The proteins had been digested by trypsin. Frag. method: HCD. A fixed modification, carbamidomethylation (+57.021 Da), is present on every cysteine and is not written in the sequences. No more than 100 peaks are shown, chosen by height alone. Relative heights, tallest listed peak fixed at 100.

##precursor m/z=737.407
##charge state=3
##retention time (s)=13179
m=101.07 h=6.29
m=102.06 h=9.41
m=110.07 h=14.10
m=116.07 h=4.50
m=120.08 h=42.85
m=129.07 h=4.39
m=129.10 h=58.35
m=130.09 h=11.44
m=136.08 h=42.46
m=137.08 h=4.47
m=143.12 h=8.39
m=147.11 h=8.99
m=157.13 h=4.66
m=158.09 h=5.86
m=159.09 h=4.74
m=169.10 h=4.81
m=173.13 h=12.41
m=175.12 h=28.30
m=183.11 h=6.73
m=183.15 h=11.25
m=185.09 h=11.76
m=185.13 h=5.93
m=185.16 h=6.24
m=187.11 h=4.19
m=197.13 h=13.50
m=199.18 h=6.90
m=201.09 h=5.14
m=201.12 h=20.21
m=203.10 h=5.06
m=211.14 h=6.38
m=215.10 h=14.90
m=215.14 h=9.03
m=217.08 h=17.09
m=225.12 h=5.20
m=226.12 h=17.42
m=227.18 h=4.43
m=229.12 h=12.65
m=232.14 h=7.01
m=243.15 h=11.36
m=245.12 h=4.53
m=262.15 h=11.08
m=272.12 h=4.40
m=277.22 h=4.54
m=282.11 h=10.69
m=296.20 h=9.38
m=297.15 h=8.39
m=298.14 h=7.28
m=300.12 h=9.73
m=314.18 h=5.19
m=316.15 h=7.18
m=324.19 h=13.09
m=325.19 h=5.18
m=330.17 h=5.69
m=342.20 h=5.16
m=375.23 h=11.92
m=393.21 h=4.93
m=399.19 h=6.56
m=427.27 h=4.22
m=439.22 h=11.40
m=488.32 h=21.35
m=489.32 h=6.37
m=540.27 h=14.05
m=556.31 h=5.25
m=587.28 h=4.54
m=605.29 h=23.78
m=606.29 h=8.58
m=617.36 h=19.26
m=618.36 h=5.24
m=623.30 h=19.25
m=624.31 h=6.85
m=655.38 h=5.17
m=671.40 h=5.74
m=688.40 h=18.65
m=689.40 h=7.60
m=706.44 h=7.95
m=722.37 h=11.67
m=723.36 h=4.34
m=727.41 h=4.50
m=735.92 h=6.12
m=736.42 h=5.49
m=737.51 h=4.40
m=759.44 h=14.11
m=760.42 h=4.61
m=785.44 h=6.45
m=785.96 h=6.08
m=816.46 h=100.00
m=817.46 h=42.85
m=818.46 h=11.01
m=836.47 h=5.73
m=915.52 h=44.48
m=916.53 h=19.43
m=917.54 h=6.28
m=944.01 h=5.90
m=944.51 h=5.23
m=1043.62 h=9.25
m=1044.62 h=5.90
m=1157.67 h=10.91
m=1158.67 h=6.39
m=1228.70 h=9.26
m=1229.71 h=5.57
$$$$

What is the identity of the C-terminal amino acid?
Arginine, i.e. R.

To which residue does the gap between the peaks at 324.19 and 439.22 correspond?
The step is 115.03; aspartate (D) has residue mass 115.03 and matches it.

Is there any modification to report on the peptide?
Yes, the peptide bears cyclisation to pyroglutamate on the N-terminus.

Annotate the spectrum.
175.12 → y_1
262.15 → y_2
375.23 → y_3
488.32 → y_4
617.36 → y_5
688.40 → y_6
759.44 → y_7
816.46 → y_8
915.52 → y_9
1043.62 → y_10
1157.67 → y_11
1228.70 → y_12
671.40 → y_13^2
785.44 → y_15^2
944.01 → y_18^2
225.12 → b_2
324.19 → b_3
439.22 → b_4
540.27 → b_5
158.09 → y_1-NH3
245.12 → y_2-NH3
727.41 → y_14-NH3^2
623.30 → b_6-H2O
722.37 → b_7-H2O
723.36 → b_7-NH3
197.13 → a_2
296.20 → a_3
129.07 → internal GA
157.13 → internal LA-CO
173.13 → internal TV-CO
183.11 → internal TV-H2O
185.09 → internal TT-H2O
185.13 → internal LA
187.11 → internal VD-CO
199.18 → internal II-CO
201.09 → internal AE
201.12 → internal TV
203.10 → internal TT
215.10 → internal VD
217.08 → internal DT
227.18 → internal II
229.12 → internal VE
272.12 → internal AAE
298.14 → internal VDT-H2O
316.15 → internal VDT
330.17 → internal TVE
342.20 → internal VEL
427.27 → internal LANK
101.07 → Imm-Q
102.06 → Imm-E
489.32 → y_4 isotope
618.36 → y_5 isotope
624.31 → b_6-H2O isotope
689.40 → y_6 isotope
817.46 → y_8 isotope
818.46 → y_8 2nd isotope
916.53 → y_9 isotope
944.51 → y_18^2 isotope
1044.62 → y_10 isotope
1158.67 → y_11 isotope
1229.71 → y_12 isotope

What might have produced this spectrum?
{"[Gln->pyro-Glu]-QLVDTTVELANKVGAAEIISR": "high, 99%"}

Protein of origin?
Splicing factor 3B subunit 1 (SF3B1, O75533), residues 832 to 852.

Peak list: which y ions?
y1, y2, y3, y4, y5, y6, y7, y8, y9, y10, y11, y12, y13, y15 and y18.

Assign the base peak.
m/z 816.46 is y_8: the last 8 residues (GAAEIISR), charge 1+.

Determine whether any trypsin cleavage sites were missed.
1 found, after K12.